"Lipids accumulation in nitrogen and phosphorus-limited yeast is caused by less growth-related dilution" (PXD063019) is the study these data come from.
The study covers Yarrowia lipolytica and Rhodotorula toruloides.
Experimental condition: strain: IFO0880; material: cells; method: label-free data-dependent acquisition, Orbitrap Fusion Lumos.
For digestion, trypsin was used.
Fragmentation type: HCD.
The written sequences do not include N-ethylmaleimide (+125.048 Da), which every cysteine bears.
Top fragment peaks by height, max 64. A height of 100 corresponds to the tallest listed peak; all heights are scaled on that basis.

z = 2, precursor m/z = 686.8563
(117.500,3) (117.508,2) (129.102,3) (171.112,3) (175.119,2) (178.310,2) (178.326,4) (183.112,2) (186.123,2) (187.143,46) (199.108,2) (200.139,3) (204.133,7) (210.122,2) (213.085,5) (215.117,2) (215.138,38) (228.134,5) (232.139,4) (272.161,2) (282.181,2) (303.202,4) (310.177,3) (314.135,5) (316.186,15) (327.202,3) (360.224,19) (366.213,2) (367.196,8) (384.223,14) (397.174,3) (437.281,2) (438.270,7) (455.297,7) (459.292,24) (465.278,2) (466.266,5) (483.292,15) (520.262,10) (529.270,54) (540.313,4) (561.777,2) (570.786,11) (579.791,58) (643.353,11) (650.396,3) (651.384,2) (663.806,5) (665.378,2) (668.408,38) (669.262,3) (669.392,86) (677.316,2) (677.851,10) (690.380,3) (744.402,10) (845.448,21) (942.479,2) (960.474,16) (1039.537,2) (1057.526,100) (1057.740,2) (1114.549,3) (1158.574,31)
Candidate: TITPDTTNPSLGR
Probability: 99%
Mods: none | Formula: C57H97N17O22 | Monoisotopic mass: 1371.6994 Da | Explained intensity: 59% | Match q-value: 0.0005
What each peak is: 175.119 is y1; 232.139 is y2; 643.353 is y6; 744.402 is y7; 845.448 is y8; 960.474 is y9; 1057.526 is y10; 529.270 is y10^2; 1158.574 is y11; 579.791 is y11^2; 215.138 is b2; 316.186 is b3; 215.117 is y2-17; 520.262 is y10-18^2; 570.786 is y11-18^2; 187.143 is a2; 677.851 is p-18^2; 171.112 is int LG; 199.108 is int TP; 213.085 is int PD; 314.135 is int TPD